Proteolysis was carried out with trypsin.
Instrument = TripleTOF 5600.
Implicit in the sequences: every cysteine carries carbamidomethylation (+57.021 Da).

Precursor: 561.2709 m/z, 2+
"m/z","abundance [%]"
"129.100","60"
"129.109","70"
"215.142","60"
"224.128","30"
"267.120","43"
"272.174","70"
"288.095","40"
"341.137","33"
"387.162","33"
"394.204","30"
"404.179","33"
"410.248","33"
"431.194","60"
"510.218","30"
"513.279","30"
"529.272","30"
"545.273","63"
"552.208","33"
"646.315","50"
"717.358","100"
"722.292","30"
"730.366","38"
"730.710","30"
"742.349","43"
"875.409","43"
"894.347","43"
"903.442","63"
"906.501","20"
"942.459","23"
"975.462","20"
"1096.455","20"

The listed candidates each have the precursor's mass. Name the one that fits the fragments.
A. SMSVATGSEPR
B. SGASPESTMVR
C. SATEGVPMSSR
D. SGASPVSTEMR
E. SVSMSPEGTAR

Option: A; peptide: SMSVATGSEPR. Count the b and y ions that match: 4 for A, 0 for B, 0 for C, 0 for D and 1 for E.

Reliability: 0.99
Peaks accounted for:
272.174: y2
545.273: y5
646.315: y6
717.358: y7